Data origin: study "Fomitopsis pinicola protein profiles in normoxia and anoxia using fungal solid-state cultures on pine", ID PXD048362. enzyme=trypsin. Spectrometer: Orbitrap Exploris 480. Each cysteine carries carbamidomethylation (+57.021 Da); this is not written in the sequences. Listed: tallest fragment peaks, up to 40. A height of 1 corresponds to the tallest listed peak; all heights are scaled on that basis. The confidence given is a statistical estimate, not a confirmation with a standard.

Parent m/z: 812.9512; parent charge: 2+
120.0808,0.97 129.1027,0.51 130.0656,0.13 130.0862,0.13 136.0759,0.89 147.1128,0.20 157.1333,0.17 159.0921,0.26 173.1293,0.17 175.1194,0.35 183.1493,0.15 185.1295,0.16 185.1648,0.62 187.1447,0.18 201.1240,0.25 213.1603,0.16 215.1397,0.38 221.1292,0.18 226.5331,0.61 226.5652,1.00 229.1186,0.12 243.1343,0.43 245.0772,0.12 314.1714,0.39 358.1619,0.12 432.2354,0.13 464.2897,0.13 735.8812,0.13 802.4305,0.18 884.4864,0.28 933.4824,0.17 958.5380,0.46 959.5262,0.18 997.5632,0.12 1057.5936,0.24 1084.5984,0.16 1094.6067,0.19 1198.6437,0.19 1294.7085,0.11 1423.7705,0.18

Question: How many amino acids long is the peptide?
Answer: 15 residues.

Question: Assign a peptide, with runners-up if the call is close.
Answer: IEALNSLSSFVFGLK
Confidence: 99%

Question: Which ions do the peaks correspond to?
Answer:
y1 147.1128
y4 464.2897
y8 884.4864
y9 997.5632
y10 1084.5984
y11 1198.6437
b2 243.1343
b3 314.1714
y1-H2O 129.1027
y1-NH3 130.0862
y12-NH3 1294.7085
a2 215.1397
imm(F) 120.0808

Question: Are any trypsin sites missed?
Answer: Zero.

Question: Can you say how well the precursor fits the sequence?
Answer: Using the theoretical m/z of 812.9509, one obtains an error of +0.4 ppm.